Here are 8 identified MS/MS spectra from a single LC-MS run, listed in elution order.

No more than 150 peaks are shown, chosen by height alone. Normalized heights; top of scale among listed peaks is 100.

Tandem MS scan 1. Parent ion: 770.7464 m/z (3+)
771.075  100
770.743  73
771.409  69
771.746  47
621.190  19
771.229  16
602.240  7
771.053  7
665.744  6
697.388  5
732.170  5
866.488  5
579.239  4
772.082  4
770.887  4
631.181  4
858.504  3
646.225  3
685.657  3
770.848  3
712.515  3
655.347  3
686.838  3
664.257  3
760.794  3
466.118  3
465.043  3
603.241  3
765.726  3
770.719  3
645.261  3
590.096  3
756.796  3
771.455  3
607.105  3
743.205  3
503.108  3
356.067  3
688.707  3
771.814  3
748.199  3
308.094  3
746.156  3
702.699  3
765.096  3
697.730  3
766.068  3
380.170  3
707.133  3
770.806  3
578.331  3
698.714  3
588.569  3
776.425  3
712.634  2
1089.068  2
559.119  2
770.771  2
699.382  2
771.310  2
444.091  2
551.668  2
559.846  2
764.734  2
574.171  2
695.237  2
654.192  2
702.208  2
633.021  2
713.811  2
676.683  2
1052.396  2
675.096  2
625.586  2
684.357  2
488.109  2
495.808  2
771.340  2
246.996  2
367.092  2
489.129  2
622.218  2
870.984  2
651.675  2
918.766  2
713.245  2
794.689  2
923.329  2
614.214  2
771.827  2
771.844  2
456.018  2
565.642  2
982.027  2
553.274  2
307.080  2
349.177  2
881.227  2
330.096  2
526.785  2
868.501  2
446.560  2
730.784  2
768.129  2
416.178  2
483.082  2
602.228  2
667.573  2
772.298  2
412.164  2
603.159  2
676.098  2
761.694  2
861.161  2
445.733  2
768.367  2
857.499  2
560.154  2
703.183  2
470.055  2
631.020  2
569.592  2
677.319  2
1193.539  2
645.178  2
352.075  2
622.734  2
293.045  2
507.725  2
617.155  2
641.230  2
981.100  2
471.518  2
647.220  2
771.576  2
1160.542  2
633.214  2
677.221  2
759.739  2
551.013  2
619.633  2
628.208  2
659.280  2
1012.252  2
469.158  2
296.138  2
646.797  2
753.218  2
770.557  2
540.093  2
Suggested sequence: TDAQYHAYIEKSKKLGKKSD (probable, 90%)
Error: +6.8 ppm
Backbone bonds with an ion: 8 of 19
Residues whose order the peaks leave open: T1-D2, A3-Q4, H6-E10, S12-K13, K14-K17, K18-S19
Matched peaks:
770.74,precursor+++
866.49,y15++
579.24,b5+
698.71,y18+++
1089.07,b19++
559.85,y10++
764.73,precursor-H2O+++
495.81,y9++
349.18,y3+
416.18,b4+
768.37,b13++
857.50,y15-H2O++

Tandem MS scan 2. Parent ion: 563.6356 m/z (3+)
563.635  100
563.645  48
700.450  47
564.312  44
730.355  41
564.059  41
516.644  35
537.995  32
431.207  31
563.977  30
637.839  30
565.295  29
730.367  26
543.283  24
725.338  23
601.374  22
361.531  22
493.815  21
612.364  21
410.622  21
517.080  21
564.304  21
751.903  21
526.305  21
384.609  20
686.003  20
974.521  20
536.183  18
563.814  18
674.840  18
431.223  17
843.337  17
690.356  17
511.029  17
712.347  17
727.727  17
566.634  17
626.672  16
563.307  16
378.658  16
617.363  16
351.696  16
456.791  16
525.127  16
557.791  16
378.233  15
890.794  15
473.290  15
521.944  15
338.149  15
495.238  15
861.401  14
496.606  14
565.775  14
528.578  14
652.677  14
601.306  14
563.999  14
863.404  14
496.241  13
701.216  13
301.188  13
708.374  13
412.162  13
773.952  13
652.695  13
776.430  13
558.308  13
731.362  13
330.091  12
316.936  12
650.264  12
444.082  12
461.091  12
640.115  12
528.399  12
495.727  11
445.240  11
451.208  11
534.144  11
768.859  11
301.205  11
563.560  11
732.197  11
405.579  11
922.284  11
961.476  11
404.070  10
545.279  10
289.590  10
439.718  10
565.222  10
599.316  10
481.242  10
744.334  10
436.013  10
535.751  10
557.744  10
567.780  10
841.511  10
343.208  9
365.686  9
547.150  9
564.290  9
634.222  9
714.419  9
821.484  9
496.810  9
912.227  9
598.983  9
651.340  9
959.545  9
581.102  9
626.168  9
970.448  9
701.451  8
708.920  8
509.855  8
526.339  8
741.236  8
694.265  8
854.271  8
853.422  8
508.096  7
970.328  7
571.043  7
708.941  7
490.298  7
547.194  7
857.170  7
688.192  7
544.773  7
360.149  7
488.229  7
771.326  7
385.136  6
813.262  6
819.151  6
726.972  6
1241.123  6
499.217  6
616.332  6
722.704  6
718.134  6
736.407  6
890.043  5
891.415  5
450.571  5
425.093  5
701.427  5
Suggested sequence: SVRHSYMQVINARK (probable, 90%)
Error: -5.4 ppm
Backbone bonds with an ion: 7 of 13
Residues whose order the peaks leave open: S1-V2, H4-Y6, N11-K14
Matched peaks:
563.64,precursor+++
700.45,y6+
431.21,b7++
730.37,b6+
601.37,y5+
751.90,y12++
712.35,b6-H2O+
495.24,b8++
861.40,b7+
601.31,b10++
301.19,y5++
343.21,b3+
365.69,b6++
959.55,y8+
701.45,y6+ isotope
544.77,b9++

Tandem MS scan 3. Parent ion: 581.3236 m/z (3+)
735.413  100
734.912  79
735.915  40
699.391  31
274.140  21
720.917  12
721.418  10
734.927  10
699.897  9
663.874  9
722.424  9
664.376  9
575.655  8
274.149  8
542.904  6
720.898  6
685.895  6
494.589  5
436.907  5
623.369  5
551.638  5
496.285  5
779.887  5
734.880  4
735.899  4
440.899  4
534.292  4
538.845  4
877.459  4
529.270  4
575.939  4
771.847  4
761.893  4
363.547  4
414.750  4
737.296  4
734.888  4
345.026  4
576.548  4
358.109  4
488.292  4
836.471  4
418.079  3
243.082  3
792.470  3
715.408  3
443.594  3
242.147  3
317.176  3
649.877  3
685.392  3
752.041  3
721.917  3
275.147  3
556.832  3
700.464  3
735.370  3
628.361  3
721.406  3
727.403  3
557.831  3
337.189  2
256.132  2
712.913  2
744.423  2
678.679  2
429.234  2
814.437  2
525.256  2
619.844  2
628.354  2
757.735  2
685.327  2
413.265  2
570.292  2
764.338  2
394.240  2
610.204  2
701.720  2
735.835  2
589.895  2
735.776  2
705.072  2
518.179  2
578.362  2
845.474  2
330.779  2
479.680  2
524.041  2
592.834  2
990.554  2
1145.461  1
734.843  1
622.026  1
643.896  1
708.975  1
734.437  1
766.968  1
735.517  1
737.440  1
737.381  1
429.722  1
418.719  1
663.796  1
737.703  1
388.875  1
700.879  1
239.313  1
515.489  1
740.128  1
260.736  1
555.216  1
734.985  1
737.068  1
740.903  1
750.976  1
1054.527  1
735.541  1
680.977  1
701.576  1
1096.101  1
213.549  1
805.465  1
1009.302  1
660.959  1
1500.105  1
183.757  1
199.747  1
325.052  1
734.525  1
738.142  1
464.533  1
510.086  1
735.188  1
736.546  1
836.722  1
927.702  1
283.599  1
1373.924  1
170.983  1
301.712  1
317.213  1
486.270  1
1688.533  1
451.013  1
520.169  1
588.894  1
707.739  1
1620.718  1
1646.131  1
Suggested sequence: AAPRRAPAAQPPAAAAPSA (probable, 90%)
Error: +6.1 ppm
Backbone bonds with an ion: 7 of 18
Residues whose order the peaks leave open: A1-A6, P7-Q10, P17-A19
Matched peaks:
734.91,b16++
699.39,b15++
274.14,y3+
699.90,b15++ isotope
663.87,b14++
664.38,b14++ isotope
623.37,b6+
337.19,int. PPAA
256.13,y3-H2O+
619.84,b13-NH3++
628.35,b13++
845.47,b9-NH3+
592.83,b12++
990.55,b10+

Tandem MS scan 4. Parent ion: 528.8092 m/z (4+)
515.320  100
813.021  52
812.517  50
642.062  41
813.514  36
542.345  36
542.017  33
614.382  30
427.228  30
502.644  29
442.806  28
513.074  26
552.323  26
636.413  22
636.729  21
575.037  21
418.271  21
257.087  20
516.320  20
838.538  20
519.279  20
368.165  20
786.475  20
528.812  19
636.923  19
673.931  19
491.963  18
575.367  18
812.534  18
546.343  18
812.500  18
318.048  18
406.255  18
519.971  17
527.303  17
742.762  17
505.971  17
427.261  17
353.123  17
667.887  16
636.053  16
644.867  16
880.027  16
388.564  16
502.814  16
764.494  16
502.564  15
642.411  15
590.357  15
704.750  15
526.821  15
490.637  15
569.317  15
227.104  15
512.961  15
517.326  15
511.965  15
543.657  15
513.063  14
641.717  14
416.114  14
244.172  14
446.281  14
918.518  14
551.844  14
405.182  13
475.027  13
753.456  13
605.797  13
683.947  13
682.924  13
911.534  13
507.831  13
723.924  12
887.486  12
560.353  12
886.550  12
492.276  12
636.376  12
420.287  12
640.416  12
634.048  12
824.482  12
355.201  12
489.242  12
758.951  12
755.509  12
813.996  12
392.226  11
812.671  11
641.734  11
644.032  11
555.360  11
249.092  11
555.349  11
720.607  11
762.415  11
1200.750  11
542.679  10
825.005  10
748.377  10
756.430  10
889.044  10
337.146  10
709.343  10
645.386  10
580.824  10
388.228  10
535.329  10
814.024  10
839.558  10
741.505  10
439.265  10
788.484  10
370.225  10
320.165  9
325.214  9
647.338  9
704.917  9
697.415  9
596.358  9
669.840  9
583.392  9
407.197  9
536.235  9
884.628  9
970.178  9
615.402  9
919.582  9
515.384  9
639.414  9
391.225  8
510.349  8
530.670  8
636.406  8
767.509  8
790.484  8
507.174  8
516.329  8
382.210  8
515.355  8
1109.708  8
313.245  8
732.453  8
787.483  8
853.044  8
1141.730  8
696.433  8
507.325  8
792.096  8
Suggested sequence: (ac)-M(ox)EAVPEKKKKVATVPGTLK (probable, 90%)
Error: +2.5 ppm
Backbone bonds with an ion: 9 of 18
Residues whose order the peaks leave open: E2-A3, P5-K8, K10-V11, A12-T13, G16-K19
Matched peaks:
515.32,y5+
813.02,y15++ isotope
812.52,y15++
542.02,y15+++
614.38,y6+
575.04,y16+++
418.27,y4+
516.32,y5+ isotope
786.48,y8+
528.81,precursor++++
575.37,y16+++ isotope
704.75,precursor+++
918.52,b17-NH3++
641.73,y18+++
889.04,y17-NH3++
787.48,y8+ isotope
853.04,y16-H2O++
1141.73,y11+
507.33,y10++

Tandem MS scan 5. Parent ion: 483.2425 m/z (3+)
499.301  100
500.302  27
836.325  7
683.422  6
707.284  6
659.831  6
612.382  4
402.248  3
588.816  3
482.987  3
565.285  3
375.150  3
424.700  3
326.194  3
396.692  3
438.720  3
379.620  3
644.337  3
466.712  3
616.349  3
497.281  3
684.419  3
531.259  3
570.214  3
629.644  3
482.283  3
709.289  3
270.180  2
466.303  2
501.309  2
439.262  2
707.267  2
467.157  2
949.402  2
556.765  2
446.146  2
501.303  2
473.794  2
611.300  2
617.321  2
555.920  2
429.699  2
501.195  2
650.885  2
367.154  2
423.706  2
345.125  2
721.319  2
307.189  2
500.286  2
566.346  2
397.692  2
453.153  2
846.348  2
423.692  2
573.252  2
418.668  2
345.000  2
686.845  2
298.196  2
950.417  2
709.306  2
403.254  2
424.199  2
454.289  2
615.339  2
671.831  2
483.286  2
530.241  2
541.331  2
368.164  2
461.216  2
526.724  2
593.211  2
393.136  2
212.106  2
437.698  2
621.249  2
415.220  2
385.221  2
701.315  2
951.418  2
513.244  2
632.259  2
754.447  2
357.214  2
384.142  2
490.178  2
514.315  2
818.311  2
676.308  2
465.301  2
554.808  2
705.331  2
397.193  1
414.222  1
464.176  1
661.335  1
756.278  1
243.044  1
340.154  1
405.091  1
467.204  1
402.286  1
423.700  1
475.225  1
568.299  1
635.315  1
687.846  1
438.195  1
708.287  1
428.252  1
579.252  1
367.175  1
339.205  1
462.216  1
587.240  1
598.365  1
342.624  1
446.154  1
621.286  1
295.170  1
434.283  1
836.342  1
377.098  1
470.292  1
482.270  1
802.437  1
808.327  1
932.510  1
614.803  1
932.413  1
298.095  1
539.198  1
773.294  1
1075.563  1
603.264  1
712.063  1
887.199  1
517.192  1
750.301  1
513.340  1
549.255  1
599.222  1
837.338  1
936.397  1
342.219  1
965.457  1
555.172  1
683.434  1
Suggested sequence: SCMKEADALKHKS (probable, 85%)
Error: +6.7 ppm
Backbone bonds with an ion: 4 of 12
Residues whose order the peaks leave open: S1-D7, K10-K12
Matched peaks:
499.30,y4+
500.30,y4+ isotope
836.33,b8+
683.42,y6+
612.38,y5+
501.31,y4+ 2nd isotope
949.40,b9+
501.30,y4+ 2nd isotope
418.67,b8++
671.83,b12++
632.26,b6-H2O+
818.31,b8-H2O+
554.81,y10-H2O++
428.25,int. DALK
808.33,a8+
342.22,y6++

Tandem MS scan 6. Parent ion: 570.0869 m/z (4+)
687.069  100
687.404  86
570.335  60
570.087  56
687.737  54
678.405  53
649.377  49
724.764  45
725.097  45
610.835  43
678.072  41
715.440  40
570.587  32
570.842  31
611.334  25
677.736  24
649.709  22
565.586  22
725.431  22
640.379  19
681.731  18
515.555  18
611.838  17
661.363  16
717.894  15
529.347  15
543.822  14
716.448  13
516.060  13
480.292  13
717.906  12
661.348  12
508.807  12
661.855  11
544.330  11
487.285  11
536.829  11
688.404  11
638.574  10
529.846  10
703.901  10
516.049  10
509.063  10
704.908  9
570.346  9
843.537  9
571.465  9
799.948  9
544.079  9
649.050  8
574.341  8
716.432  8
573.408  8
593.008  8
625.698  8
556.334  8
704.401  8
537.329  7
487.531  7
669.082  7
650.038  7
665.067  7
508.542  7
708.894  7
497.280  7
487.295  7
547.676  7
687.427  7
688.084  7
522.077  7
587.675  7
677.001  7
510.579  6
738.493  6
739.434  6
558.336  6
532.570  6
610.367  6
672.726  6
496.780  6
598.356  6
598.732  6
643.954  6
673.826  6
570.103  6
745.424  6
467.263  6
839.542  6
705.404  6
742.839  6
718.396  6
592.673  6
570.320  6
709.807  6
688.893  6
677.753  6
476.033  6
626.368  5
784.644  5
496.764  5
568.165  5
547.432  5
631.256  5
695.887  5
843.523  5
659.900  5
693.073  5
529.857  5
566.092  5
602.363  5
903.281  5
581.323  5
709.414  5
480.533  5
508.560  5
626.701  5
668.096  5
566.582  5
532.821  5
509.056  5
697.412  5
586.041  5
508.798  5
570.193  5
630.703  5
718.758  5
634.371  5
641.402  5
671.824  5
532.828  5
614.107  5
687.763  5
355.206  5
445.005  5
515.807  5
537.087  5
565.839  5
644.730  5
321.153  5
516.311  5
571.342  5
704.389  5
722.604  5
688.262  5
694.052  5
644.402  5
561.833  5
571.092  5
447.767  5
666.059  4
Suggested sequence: GHRVALRSDLDTLKGRVALLS (secure, 99%)
Error: +4.7 ppm
Backbone bonds with an ion: 11 of 20
Residues whose order the peaks leave open: G1-L6, R7-D9, L10-D11, G15-R16
Matched peaks:
687.07,b19+++
687.40,b19+++ isotope
570.09,precursor++++
687.74,b19+++ 2nd isotope
649.38,b18+++
724.76,b20+++
725.10,b20+++ isotope
610.84,b11++
715.44,y7+
611.33,b11++ isotope
649.71,b18+++ isotope
565.59,precursor-H2O++++
725.43,b20+++ 2nd isotope
611.84,b11++ 2nd isotope
717.89,b13++
529.35,y10++
716.45,y7+ isotope
661.35,b12++
661.86,b12++ isotope
529.85,y10++ isotope
843.54,y8+
593.01,b16+++ isotope
625.70,b17+++
650.04,b18+++ 2nd isotope
708.89,b13-H2O++
497.28,b9++ isotope
496.78,b9++
718.40,b13++ isotope
592.67,b16+++
566.09,precursor-NH3++++ isotope
634.37,b6+
641.40,y6-NH3+
565.84,precursor-NH3++++

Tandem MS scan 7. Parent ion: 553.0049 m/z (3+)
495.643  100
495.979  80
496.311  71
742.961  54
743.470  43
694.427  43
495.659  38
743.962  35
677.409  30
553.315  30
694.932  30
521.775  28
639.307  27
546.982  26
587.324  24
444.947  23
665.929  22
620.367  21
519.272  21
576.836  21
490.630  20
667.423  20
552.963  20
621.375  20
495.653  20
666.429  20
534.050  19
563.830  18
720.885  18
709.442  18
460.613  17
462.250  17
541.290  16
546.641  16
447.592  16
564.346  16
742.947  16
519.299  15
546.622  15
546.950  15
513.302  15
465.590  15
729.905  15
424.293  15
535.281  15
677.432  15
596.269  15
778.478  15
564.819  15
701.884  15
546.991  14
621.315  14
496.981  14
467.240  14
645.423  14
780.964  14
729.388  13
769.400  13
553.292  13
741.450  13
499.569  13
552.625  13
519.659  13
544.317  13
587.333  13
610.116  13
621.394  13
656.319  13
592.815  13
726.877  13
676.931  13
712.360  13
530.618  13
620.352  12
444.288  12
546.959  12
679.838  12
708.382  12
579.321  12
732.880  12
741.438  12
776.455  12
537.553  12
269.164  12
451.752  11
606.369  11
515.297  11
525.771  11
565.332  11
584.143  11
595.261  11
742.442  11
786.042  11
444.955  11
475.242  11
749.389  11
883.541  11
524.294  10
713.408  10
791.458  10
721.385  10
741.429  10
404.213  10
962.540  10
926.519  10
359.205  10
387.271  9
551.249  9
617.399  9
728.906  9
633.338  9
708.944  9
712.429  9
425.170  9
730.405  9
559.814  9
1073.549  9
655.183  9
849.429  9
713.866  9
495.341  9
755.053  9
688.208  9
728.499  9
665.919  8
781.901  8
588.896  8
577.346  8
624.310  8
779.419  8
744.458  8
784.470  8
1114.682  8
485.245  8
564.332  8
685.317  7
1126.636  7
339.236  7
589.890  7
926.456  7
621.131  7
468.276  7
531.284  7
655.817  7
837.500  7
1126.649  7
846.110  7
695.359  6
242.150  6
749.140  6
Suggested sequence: TAPGPGLGPRVGPLLVR (probable, 90%)
Error: +5.6 ppm
Backbone bonds with an ion: 8 of 16
Residues whose order the peaks leave open: L7-P13, L15-R17
Matched peaks:
495.64,y15+++
495.98,y15+++ isotope
496.31,y15+++ 2nd isotope
742.96,y15++
694.43,y14++
694.93,y14++ isotope
665.93,y13++
666.43,y13++ isotope
778.48,y16++
546.99,precursor-H2O+++
579.32,b13++
387.27,y3+
617.40,y12++
633.34,b8-H2O+
588.90,y11++
242.15,a3+

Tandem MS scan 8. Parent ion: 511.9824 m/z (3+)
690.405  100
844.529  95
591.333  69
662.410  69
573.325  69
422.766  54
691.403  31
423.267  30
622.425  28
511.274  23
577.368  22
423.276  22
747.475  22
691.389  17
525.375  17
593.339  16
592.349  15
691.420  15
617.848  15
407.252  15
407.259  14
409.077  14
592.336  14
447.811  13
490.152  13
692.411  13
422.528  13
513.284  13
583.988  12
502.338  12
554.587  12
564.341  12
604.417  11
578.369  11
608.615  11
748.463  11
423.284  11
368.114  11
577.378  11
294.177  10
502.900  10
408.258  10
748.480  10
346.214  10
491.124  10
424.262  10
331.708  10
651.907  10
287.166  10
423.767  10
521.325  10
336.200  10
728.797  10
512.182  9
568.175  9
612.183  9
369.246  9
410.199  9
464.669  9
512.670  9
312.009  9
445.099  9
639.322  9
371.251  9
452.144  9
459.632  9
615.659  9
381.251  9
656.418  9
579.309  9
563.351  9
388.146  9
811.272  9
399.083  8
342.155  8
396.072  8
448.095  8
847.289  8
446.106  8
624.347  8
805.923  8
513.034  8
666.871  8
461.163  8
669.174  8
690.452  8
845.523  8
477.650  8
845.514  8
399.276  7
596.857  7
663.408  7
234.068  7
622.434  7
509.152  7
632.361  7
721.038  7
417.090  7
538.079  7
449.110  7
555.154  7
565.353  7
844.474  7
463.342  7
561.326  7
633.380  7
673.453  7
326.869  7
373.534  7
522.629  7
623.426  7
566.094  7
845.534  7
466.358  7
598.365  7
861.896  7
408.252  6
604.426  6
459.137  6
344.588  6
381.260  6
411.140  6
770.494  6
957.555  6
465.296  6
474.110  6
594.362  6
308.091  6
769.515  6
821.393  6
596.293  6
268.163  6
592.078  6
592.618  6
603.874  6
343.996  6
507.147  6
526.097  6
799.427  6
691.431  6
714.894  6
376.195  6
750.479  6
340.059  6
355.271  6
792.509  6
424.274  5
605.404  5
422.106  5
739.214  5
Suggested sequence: RHLPSVPGLLKLFG (secure, 99%)
Error: +4.1 ppm
Backbone bonds with an ion: 7 of 13
Residues whose order the peaks leave open: R1-L3, P4-S5, L10-L12, F13-G14
Matched peaks:
690.41,b6+
844.53,y8+
591.33,b5+
662.41,a6+
573.33,b5-H2O+
422.77,y8++
691.40,b6+ isotope
423.27,y8++ isotope
622.43,int. PGLLKL
577.37,y5+
747.48,y7+
407.25,b3+
592.34,b5+ isotope
692.41,b6+ 2nd isotope
502.34,int. LKLF
564.34,y11++
578.37,y5+ isotope
748.48,y7+ isotope
287.17,b5-H2O++
423.77,y8++ 2nd isotope
381.25,int. PGLL
656.42,b12++
690.45,y6+
663.41,a6+ isotope
844.47,b8+
623.43,int. PGLLKL isotope
845.53,y8+ isotope
408.25,b3+ isotope
957.56,b9+
268.16,int. PGL
355.27,int. LLK

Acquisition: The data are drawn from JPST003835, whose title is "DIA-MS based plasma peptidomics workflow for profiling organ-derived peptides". Species of origin: Mus musculus. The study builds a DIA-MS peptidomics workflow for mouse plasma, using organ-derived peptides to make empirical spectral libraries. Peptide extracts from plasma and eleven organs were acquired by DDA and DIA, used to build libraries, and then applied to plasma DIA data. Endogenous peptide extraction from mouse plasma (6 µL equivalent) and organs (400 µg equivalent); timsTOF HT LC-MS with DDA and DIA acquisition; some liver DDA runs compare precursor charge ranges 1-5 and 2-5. Recorded for this sample: material: liver; extract: endogenous peptide extract. These are peptides measured without any protease digest. Instrument = timsTOF HT.